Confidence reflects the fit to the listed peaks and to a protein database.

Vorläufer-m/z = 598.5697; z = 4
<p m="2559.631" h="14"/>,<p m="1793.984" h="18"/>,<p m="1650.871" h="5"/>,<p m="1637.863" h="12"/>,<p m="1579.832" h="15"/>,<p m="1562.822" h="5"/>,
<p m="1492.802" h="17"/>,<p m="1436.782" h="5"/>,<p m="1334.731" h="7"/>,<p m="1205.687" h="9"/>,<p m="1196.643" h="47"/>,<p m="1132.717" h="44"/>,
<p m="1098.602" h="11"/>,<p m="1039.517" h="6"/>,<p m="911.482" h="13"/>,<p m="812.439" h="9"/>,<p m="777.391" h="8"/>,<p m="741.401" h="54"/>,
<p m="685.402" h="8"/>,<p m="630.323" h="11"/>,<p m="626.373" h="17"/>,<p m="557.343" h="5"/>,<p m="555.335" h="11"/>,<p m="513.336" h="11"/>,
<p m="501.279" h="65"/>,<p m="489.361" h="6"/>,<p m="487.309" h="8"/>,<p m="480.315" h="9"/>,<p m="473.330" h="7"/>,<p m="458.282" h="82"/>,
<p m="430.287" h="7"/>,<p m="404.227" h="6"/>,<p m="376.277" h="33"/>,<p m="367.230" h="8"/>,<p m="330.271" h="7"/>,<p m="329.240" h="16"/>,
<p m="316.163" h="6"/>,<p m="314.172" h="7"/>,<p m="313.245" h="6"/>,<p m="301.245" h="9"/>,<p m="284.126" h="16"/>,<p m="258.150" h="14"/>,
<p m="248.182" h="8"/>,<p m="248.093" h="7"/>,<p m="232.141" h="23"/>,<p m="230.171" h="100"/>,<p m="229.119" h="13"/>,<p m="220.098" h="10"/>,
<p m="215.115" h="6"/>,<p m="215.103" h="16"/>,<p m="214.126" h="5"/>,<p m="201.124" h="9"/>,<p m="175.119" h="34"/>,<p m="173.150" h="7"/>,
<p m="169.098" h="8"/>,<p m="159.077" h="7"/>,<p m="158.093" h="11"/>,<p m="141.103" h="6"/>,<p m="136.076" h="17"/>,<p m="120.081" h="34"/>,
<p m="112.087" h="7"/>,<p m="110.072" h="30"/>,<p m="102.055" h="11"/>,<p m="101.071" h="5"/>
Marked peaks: [(175.119, "y1"), (232.141, "y2"), (404.227, "y4"), (501.279, "y5"), (630.323, "y6"), (777.391, "y7"), (1205.687, "y9"), (1334.731, "y10"), (1492.802, "y12"), (1579.832, "y13"), (1650.871, "y14"), (329.240, "b1"), (458.282, "b2"), (555.335, "b3"), (626.373, "b4"), (741.401, "b5"), (812.439, "b6"), (158.093, "y1-NH3"), (215.115, "y2-NH3"), (316.163, "y3-NH3"), (301.245, "a1"), (430.287, "a2"), (141.103, "internal-PA-CO"), (159.077, "internal-AS"), (169.098, "internal-PA"), (284.126, "internal-PAD"), (487.309, "internal-EK(+229.16)"), (102.055, "Imm-E"), (112.087, "Imm-R-NH3"), (120.081, "Imm-F"), (230.171, "tag ion")]
ID: (+229.16)-VEPADASGTEK(+229.16)AFEPATGR
Probability: 0.99
Next best: none in contention
Mods: a TMT 6/10/11-plex tag on the N-terminus and a TMT 6/10/11-plex tag on K11
Calculated mass: 2390.2483 Da
Intensity explained: 59%
Backbone bonds with an ion: 15 of 18
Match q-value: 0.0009
Taxon: Homo sapiens

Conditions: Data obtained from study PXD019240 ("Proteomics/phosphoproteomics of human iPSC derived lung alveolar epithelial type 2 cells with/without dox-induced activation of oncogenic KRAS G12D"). The biological material was derived from Homo sapiens. Experimental condition: strain: iPSC line with NKX2-1 GFP and SFTPC tdTomato reporters; material: iPSC-derived alveolar epithelial type 2 cells; genotype: doxycycline-inducible KRAS G12D in AAVS1; extract: whole proteome; tmt mix: doxycycline vs vehicle. The enzyme used for digestion was trypsin. Instrument for these spectra: Q Exactive HF-X. Peaks come from MaxQuant's processed lists, in which most multiply charged fragments are given as 1+.